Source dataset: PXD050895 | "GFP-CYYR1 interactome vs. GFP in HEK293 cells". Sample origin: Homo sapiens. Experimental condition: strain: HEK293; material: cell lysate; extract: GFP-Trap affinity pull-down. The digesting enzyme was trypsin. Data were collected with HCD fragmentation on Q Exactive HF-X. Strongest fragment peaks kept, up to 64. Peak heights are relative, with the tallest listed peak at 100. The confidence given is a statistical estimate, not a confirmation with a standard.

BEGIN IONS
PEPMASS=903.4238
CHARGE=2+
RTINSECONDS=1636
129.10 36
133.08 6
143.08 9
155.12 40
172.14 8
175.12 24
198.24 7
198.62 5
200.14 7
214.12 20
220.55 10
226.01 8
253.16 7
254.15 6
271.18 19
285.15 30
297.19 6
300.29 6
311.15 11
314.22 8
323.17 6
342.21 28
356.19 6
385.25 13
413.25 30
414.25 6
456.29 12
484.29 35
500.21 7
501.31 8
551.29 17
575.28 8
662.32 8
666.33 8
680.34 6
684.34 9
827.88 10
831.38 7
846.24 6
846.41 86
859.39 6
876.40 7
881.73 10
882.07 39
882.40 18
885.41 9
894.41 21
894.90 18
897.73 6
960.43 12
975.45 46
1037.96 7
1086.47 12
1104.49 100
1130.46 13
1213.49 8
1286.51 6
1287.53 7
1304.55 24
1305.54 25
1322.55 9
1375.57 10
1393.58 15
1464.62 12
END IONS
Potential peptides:
  KAAAAAW(diox)EEPSSGNGTAR [probable]
Mods: dioxidation on W7
Molecular formula: C74H116N24O29
Theoretical neutral mass: 1804.8340 Da
Precursor mass error: -0.5 ppm
Intensity explained: 67%
Backbone bonds with an ion: 11 of 17
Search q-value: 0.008
Protein match: Protein RCC2 (RCC2, Q9P258)
Residues: 5-22
Species: Homo sapiens
Measured neutral mass: 1804.833 Da
Annotation: 175.12 [y1] | 575.28 [y6] | 662.32 [y7] | 846.41 [y9] | 975.45 [y10] | 1104.49 [y11] | 1322.55 [y12] | 1393.58 [y13] | 1464.62 [y14] | 200.14 [b2] | 271.18 [b3] | 342.21 [b4] | 413.25 [b5] | 484.29 [b6] | 831.38 [b8] | 960.43 [b9] | 1086.47 [y11-H2O] | 1304.55 [y12-H2O] | 1305.54 [y12-NH3] | 1375.57 [y13-H2O] | 253.16 [b3-H2O] | 254.15 [b3-NH3] | 684.34 [b7-H2O] | 172.14 [a2] | 314.22 [a4] | 385.25 [a5] | 456.29 [a6] | 894.41 [parent-H2O 2+] | 894.90 [parent-NH3 2+] | 143.08 [internal-AA] | 214.12 [internal-AAA] | 285.15 [internal-AAAA] | 500.21 [internal-PSSGNG]